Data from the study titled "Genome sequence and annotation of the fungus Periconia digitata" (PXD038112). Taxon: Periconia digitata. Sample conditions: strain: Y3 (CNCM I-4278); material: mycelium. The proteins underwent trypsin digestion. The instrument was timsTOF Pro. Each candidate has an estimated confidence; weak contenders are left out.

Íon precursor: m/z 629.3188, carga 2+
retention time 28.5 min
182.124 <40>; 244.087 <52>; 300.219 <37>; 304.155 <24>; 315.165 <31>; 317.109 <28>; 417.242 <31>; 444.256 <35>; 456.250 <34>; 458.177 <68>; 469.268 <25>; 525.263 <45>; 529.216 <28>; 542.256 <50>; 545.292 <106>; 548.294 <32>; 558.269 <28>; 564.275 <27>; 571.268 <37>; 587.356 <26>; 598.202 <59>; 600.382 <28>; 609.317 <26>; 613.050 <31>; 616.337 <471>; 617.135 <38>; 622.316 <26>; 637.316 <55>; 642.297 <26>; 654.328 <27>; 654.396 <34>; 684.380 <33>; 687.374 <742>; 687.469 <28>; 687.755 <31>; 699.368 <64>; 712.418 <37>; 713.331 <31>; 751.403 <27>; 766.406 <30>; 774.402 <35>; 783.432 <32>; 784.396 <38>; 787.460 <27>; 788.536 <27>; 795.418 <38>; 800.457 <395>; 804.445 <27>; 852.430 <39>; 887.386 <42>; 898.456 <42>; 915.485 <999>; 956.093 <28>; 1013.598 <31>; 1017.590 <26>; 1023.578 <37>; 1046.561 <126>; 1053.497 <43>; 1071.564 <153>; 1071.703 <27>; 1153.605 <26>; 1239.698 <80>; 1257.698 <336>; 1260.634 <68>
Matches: {"DAGVDIAAQIER": "99%"}
Chemical formula: C52H88N16O20
Share of listed intensity explained: 54%
Cleavages seen: 6 of 11
From protein: WD40 repeat-like protein (PDIGIT_LOCUS6391, A0A9W4UBN2)
Location: 23-34
Organism: Periconia digitata
Assigned peaks:
y(3)	417.242
b(6)	571.268
y(5)	616.337
y(6)	687.374
y(7)-NH3	783.432
y(7)	800.457
y(8)-NH3	898.456
y(8)	915.485
y(10)	1071.564